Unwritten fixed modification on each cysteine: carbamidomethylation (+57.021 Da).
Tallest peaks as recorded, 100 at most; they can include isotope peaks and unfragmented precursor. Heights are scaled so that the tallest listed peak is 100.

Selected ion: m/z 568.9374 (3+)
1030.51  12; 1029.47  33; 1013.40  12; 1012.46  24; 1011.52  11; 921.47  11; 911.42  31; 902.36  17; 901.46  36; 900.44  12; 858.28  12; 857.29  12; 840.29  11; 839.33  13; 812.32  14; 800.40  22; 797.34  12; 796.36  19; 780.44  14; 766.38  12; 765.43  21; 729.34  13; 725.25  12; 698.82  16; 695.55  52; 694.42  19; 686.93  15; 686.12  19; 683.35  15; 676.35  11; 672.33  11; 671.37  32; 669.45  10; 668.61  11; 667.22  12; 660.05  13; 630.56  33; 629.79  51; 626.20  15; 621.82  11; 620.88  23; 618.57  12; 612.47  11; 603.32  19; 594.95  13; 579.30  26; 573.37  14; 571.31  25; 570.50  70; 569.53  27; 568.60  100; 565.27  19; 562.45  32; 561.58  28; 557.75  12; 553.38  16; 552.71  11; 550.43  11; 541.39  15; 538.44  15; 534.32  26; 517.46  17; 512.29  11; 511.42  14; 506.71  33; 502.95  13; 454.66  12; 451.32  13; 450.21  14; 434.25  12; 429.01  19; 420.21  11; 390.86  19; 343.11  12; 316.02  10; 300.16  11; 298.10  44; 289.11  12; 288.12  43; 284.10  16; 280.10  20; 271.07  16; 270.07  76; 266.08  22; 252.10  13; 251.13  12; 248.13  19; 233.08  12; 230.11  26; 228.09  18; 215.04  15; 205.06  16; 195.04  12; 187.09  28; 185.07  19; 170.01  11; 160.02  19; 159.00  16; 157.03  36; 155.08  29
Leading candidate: EWMTQQTEHNK[Label:13C(6)15N(2)]EK[Label:13C(6)15N(2)]
Estimated probability: 99%
Modified residues: a heavy SILAC label on K11 and a heavy SILAC label on K13
Precursor error: -0.3 ppm
Explained intensity: 24%
Bonds covered: 11 of 12
From protein: ATP-dependent RNA helicase SUPV3L1, mitochondrial (SUPV3L1, Q8IYB8)
Residues: 754-766
Measured neutral mass: 1703.790 Da
Interpreted peaks: {"695.55": "y11^2", "629.79": "y10^2", "298.10": "b2-18", "288.12": "a2", "901.46": "y7", "1029.47": "y8", "671.37": "y5", "155.08": "y1", "534.32": "y4", "579.30": "y9^2", "800.40": "y6", "902.36": "y7 iso1", "159.00": "immonium W", "284.10": "y2", "1030.51": "y8 iso1", "676.35": "b5", "672.33": "y5 iso1", "420.21": "y3"}

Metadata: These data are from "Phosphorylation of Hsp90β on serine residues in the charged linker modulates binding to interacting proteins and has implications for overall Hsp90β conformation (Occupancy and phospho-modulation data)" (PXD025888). The specimen is from Homo sapiens. The peptides were measured on Orbitrap Fusion. Fragment masses are of low resolution, good to about 0.5 m/z.